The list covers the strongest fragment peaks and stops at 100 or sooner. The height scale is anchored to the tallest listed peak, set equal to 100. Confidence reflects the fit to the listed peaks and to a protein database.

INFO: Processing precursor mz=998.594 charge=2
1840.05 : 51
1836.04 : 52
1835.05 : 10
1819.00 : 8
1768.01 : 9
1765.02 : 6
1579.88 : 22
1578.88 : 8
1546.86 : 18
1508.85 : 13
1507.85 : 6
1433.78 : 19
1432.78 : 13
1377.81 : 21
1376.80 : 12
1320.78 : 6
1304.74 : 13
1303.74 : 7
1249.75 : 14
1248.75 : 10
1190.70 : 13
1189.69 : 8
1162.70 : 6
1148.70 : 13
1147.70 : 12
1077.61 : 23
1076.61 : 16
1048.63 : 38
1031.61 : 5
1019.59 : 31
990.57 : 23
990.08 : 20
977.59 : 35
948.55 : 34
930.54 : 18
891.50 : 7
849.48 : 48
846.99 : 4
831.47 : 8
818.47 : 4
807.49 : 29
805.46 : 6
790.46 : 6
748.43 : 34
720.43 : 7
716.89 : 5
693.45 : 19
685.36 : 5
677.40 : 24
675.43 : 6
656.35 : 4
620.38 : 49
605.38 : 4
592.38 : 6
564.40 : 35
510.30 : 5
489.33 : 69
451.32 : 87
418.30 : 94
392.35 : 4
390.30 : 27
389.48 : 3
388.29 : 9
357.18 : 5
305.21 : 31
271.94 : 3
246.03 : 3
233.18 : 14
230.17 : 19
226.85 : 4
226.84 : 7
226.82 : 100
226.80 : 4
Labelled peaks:
y1: 451.32
y2: 564.40
y3: 693.45
y4: 807.49
y6: 977.59
y7: 1048.63
y8: 1147.70
y9: 1248.75
y11: 1376.80
y12: 1507.85
y13: 1578.88
b1: 418.30
b2: 489.33
b3: 620.38
b4: 677.40
b5: 748.43
b6: 849.48
b7: 948.55
b8: 1019.59
b9: 1076.61
b10: 1189.69
b11: 1303.74
b12: 1432.78
y3-H2O: 675.43
y4-NH3: 790.46
y7-NH3: 1031.61
b6-H2O: 831.47
b7-H2O: 930.54
a1: 390.30
a3: 592.38
a5: 720.43
p-NH3++: 990.08
int LNE: 357.18
tag ion: 305.21
y8 isotope: 1148.70
y9 isotope: 1249.75
b12 isotope: 1433.78
Best hit: (tmtpro)-LAMGATVAGLNEIK(tmtpro) (very high)
PTMs: a TMTpro tag on the N-terminus and a TMTpro tag on K14 | Calculated mass: 1995.1684 Da | Share of listed intensity explained: 64% | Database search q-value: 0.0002 | Measured neutral mass: 1995.173 Da

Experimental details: The sample was prepared from Bdellovibrio bacteriovorus HD100. Conditions of this sample: strain: HD100 and K-12 MG1655; material: cell pellet; genotype: wild type; medium: Ca/HEPES buffer. The digestion used trypsin. Mass spectrometer used: Orbitrap Fusion Lumos.